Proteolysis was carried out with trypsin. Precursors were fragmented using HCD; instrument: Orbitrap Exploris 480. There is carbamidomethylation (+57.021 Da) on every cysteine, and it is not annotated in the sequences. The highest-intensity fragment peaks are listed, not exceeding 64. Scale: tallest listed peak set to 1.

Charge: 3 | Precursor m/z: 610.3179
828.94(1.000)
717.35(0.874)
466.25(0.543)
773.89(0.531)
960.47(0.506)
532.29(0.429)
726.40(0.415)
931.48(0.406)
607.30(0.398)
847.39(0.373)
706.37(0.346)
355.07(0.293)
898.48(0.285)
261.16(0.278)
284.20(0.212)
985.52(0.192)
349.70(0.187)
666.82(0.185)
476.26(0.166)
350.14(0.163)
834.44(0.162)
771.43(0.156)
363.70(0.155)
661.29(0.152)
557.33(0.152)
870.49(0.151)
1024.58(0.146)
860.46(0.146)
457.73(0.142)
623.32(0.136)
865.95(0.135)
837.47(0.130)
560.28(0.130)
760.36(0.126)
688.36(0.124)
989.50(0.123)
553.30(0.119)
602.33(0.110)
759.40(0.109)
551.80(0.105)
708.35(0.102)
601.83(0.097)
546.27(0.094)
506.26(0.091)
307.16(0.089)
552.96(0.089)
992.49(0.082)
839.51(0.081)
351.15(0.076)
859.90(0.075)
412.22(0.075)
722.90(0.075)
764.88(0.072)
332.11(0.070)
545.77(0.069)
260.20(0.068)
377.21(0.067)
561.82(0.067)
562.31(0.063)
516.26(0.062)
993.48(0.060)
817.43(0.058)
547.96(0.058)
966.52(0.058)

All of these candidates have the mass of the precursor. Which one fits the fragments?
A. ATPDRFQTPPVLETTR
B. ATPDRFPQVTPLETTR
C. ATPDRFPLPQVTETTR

The answer is C. The b and y ions that match come to 4 for A, 5 for B and 10 for C.

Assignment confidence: 90%
Fragment ions:
- y14^2+, 828.94
- y8^2+, 466.25
- internal PDRFPL, 726.40
- y8, 931.48
- y5, 607.30
- y6, 706.37
- b8, 898.48
- y7, 834.44
- y8-17^2+, 457.73
- y6-18, 688.36
- b10-18^2+, 553.30
- y4, 506.26
- y14^3+, 552.96
- y12^2+, 722.90
- y3, 377.21
- y10-18^2+, 562.31
- internal PDRF, 516.26